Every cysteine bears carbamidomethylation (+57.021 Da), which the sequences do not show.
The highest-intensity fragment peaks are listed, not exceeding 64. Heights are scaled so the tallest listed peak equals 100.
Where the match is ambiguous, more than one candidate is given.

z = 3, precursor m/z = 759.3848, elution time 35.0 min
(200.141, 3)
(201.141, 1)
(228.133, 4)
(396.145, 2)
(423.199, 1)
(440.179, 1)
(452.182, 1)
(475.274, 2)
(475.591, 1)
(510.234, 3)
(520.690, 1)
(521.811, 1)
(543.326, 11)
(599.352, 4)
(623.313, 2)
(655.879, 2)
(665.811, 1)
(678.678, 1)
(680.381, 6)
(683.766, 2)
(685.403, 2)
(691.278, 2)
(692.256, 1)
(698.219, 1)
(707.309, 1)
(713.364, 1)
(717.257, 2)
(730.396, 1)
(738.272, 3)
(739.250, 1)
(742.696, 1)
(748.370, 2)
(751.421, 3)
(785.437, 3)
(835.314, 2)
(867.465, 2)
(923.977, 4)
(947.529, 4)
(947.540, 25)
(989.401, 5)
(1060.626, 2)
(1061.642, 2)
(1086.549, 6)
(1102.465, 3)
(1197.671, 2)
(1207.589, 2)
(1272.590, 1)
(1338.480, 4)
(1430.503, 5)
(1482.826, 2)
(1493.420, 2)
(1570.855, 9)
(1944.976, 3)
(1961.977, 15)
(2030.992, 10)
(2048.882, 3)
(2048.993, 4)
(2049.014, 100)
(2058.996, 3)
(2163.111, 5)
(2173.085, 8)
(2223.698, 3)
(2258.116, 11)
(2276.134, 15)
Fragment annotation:
  543.326 y5
  680.381 y6
  751.421 y7
  947.540 y9
  1060.626 y10
  1197.671 y11
  599.352 y11++
  655.879 y12++
  1482.826 y14
  785.437 y15++
  923.977 y17++
  1961.977 y18
  2049.014 y19
  228.133 b2
  707.309 b6
  521.811 y10-H2O++
  1944.976 y18-NH3
  2030.992 y19-H2O
  200.141 a2
  2276.134 precursor
  423.199 internal DGLH
Assignment: NISDNYSDGLHIPVAHPGLTR [high]
Chemical formula: C99H154N30O32; Calculated monoisotopic mass: 2275.1345 Da; Share of listed intensity explained: 64%; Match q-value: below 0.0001; Precursor neutral mass: 2275.133 Da; Order not fixed by the main ion series: N1-I2, N5-Y6, D8-G9, P13-V14, P17-R21

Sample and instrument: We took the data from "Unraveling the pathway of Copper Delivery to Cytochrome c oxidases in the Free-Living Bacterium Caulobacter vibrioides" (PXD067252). Derived from Caulobacter vibrioides NA1000. Experimental condition: strain: NA1000; material: whole cells. The digesting enzyme was trypsin. Note that the instrument was timsTOF Pro.